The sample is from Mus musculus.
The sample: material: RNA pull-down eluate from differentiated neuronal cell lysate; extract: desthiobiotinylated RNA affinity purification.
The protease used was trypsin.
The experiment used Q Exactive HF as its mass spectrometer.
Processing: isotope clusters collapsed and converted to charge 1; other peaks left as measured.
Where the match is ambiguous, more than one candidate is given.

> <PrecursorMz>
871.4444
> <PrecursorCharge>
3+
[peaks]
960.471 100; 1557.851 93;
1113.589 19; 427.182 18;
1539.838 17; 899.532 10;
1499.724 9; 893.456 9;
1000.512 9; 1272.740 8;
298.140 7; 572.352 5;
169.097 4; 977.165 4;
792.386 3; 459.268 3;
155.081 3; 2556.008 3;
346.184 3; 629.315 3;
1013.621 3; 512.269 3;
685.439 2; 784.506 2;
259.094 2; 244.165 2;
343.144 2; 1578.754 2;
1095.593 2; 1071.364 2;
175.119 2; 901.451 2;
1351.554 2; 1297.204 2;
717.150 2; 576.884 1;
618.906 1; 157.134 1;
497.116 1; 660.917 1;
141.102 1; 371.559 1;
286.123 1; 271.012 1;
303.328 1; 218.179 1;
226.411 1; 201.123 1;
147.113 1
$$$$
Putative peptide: LGPDGATFLQIPAEEIPAYMSVHR - 90%
Mods: none | Molecular formula: C118H182N30O35S | Theoretical neutral mass: 2611.3105 Da | Explained intensity: 46% | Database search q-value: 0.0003
Peaks accounted for: {"175.119": "y1", "298.140": "int(PAE)", "427.182": "int(PAEE)", "629.315": "y5", "792.386": "y6", "960.471": "y8", "1000.512": "b10", "1095.593": "b11-H2O", "1113.589": "b11", "1499.724": "y13"}